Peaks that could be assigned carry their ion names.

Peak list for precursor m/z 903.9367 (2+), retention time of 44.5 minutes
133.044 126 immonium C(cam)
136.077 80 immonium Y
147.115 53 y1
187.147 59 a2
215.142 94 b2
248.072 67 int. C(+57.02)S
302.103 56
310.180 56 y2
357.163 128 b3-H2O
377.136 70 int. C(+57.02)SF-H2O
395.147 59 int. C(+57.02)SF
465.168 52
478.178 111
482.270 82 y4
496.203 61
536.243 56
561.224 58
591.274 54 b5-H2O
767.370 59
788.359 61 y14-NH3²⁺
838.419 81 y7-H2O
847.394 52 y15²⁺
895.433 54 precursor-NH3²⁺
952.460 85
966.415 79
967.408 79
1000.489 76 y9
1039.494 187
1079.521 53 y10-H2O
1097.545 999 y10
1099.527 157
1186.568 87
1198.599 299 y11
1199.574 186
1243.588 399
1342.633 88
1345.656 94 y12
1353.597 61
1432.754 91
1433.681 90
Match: ITC(+57.02)SFTPGSC(+57.02)TLTAYK
Match confidence: 0.99
Lower-ranked matches: nothing close
PTMs: carbamidomethylation on C3 and carbamidomethylation on C10
Error: +14.4 ppm
Cleavages seen: 9 of 15
Species: Homo sapiens
Termini: one end was not made by the enzyme
Residues the ladder does not order: C3-S4, G8-L12, T13-A14

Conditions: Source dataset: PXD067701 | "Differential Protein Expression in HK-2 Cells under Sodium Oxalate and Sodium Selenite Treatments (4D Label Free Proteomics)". Sampled organism(s): Homo sapiens. Recorded for this sample: strain: HK-2; material: cells; treatment: sodium oxalate. The proteins were cleaved with trypsin. The instrument was Q Exactive, and the fragmentation method was HCD.